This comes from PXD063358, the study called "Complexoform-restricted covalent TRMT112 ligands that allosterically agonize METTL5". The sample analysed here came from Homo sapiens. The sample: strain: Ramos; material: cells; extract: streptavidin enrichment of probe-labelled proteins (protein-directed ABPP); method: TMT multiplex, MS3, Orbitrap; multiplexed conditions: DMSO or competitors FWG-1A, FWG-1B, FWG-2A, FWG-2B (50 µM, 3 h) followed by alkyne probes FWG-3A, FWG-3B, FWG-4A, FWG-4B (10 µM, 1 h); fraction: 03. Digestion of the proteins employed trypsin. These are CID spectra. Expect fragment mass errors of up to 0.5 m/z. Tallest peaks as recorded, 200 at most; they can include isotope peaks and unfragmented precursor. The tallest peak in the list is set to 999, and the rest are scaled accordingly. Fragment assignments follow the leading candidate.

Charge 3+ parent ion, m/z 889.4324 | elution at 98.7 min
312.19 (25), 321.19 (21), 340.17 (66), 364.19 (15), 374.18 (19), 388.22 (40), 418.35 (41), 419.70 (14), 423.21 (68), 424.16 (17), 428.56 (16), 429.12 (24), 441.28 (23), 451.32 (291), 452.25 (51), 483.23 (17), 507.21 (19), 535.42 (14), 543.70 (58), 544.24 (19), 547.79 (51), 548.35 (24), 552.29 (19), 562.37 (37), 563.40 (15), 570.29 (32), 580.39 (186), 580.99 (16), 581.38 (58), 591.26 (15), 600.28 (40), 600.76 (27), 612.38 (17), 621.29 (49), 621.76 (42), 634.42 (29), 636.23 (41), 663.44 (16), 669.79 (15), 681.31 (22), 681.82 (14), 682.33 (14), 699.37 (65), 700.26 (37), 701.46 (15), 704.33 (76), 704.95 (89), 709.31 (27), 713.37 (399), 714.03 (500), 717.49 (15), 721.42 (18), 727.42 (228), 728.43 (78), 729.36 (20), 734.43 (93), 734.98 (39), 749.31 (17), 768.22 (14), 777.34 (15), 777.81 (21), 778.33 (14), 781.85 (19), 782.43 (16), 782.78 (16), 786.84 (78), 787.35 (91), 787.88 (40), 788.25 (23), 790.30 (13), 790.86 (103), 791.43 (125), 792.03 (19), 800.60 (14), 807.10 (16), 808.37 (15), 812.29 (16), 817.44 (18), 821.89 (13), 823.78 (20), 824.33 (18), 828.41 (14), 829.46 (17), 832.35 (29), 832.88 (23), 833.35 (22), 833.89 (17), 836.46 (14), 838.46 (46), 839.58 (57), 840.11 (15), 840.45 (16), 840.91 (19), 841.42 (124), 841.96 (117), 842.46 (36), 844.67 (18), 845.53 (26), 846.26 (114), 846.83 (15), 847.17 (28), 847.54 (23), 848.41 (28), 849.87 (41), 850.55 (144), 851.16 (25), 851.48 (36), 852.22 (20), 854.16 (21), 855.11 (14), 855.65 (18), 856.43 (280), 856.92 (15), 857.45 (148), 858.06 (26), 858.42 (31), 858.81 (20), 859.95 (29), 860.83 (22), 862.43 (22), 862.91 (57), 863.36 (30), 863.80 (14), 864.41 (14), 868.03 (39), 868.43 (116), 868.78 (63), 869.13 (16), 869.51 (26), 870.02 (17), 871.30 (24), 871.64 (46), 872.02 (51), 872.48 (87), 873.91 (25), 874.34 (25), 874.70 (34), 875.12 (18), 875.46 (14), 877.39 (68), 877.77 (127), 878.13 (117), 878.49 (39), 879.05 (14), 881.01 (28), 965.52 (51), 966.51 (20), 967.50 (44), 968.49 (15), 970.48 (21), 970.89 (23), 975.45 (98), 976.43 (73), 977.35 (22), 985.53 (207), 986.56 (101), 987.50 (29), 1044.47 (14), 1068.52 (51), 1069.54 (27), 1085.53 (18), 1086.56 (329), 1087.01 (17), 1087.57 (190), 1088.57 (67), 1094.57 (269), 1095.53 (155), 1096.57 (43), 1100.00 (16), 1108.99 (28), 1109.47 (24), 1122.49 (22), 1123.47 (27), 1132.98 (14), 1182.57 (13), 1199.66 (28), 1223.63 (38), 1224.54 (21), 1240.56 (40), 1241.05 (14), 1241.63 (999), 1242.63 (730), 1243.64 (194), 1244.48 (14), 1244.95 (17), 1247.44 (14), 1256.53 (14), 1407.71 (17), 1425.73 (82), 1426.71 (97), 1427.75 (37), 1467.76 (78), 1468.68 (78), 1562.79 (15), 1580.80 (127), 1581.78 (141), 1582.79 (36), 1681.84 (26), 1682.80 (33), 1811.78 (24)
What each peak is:
451.32,y1 +K[TMTpro]
580.39,y2 +E
727.42,y3 +M[Oxidation]
856.43,y4 +E
985.53,y5 +E
1086.56,y6 +T
1199.66,y7 +I
1425.73,y9 +PE
713.37,y9++
787.35,y10++ +F
418.35,b1 +[TMTpro]-L
634.42,b3 +TD
850.55,b5 +SE
965.52,b6 +D
1094.57,b7 +E
1241.63,b8 +F
621.29,b8++
1467.76,b10 +PE
734.43,b10++
1580.80,b11 +I
790.86,b11++
1681.84,b12 +T
841.42,b12++
970.48,b14++ +EE
562.37,y2-H2O
838.46,y4-H2O
967.50,y5-H2O
1068.52,y6-H2O
1223.63,b8-H2O
452.25,y1 13C
563.40,y2-H2O 13C
728.43,y3 13C
966.51,b6 13C
968.49,y5-H2O 13C
986.56,y5 13C
1095.53,b7 13C
1224.54,b8-H2O 13C
1242.63,b8 13C
1468.68,b10 13C
1581.78,b11 13C
1682.80,b12 13C
Assignment: [TMTpro]-LTDSEDEFPEITEEM[Oxidation]EK[TMTpro] (0.99)
Formula: C102[13C]14H182N20[15N]4O44S
Error: -2.2 ppm
Cleavages seen: 13 of 16
Protein match: Sentrin-specific protease 1 (SENP1, Q9P0U3)
Organism: Homo sapiens
Measured neutral mass: 2665.275 Da